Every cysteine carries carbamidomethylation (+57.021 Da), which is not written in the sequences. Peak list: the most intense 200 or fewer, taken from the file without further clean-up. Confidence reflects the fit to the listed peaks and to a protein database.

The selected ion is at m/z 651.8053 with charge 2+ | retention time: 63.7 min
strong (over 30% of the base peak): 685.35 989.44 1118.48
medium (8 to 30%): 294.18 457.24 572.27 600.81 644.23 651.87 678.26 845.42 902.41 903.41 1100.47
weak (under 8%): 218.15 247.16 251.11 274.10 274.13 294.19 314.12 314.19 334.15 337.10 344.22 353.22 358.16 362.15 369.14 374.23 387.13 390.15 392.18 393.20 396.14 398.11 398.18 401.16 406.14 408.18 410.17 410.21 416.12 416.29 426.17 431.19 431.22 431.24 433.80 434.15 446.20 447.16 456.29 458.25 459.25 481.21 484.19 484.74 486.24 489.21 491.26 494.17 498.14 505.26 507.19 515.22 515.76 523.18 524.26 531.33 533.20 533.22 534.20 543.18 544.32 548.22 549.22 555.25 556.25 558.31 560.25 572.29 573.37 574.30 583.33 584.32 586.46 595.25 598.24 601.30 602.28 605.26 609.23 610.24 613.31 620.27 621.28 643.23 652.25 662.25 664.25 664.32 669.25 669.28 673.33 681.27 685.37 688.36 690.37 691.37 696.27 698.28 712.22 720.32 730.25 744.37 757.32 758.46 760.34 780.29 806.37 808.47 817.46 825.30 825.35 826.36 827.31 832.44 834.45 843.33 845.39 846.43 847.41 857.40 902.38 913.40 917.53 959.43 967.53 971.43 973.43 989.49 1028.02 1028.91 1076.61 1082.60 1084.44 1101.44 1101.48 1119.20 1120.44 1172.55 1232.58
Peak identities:
| m/z | ion |
|---|---|
| 294.18 | y2 |
| 426.17 | internal-DYF |
| 457.24 | y3 |
| 458.25 | y3 iso1 |
| 459.25 | y3 iso2 |
| 555.25 | y4-NH3 |
| 572.27 | y4 |
| 685.35 | y5 |
| 845.39 | y6 |
| 902.41 | y7 |
| 971.43 | y8-H2O |
| 989.44 | y8 |
| 1100.47 | y9-H2O |
| 1101.44 | y9-NH3 |
| 1101.48 | y9-H2O iso1 |
| 1118.48 | y9 |
Proposed peptide: ALESGCIDYFK
How sure: near certain, 99%
Modifications: only the fixed ones | Molecular formula: C58H87N13O19S | Mass error: -0.1 ppm | Matched intensity: 34% | Bonds covered: 8 of 10 | Species: Schizosaccharomyces pombe | Order not shown by the fragments: A1-L2, F10-K11

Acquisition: Sample organism: Schizosaccharomyces pombe 927. Sample details: material: mitochondria; extract: anti-cMyc immunoprecipitate. Proteolytic enzyme: trypsin. Instrument used: timsTOF Pro.